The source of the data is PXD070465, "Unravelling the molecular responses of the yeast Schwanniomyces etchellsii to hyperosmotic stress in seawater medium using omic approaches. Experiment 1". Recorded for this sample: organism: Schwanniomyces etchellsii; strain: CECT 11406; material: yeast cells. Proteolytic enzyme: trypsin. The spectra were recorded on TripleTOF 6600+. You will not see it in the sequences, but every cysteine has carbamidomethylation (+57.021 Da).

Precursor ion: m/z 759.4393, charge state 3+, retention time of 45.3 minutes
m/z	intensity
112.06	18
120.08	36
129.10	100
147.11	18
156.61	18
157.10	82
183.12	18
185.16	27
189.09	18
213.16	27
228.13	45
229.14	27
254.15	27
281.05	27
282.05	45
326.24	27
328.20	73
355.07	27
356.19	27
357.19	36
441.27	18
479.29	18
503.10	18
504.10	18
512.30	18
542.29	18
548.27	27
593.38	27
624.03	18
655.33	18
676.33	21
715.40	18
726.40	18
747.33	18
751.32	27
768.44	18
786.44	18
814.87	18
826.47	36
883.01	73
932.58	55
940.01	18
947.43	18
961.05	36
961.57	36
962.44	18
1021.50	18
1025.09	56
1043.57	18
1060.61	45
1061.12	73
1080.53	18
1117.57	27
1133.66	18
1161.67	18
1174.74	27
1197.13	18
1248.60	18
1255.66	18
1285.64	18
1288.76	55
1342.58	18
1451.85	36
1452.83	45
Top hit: GVAGAGVISLYDQLQVILFGKK
Conf.: strong
Molecular formula: C106H174N26O29 | Error: +0.9 ppm | Intensity explained: 37% | Bond coverage: 8 of 21 | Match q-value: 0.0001 | Order not shown by the fragments: G1-V2, G4-A5, G6-V7, S9-L10, D12-L14, Q15-K22
Marked peaks: y8+ = 932.58; y11+ = 1288.76; y12+ = 1451.85; y12++ = 726.40; y14++ = 826.47; y15++ = 883.01; y17++ = 961.05; y19++ = 1025.09; y20++ = 1060.61; b2+ = 157.10; b5+ = 356.19; a2+ = 129.10; a5+ = 328.20; int. VIL = 326.24